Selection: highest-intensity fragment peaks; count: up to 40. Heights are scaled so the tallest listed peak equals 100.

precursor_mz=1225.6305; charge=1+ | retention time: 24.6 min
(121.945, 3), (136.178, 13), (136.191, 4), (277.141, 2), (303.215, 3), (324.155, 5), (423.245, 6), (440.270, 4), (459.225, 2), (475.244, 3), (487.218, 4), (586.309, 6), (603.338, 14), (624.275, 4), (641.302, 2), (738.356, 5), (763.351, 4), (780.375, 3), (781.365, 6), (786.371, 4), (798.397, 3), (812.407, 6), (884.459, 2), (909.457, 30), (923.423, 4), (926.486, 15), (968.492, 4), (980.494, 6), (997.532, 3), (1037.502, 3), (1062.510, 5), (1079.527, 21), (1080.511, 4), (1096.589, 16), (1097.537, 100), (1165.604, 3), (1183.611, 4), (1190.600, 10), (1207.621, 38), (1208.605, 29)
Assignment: EVAPPEYHRK
Match confidence: 99%
PTMs: none
Molecular formula: C55H84N16O16
Intensity explained: 53%
Cleavages seen: 7 of 9
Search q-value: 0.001
From protein: Mortality factor 4-like protein 1 (MORF4L1, Q9UBU8)
Position in protein: 351-360
Residues the ladder does not order: P4-E6
Ion assignments:
303.215	y2+
324.155	int PPE
440.270	y3+
487.218	int PPEY
603.338	y4+
624.275	int PPEYH
780.375	int PPEYHR
786.371	b7+
812.407	y6-NH3+
909.457	y7-NH3+
923.423	b8+
926.486	y7+
980.494	y8-NH3+
997.532	y8+
1062.510	b9-NH3+
1079.527	b9+
1096.589	y9+
1207.621	prec-H2O+
1208.605	prec-NH3+

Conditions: Sample source (organism): Homo sapiens. Sample conditions: clinical group: acute myeloid leukemia; extract: HLA-bound peptides (immunoprecipitation). No protease step here; the peptides were measured undigested. The data were collected using HCD fragmentation.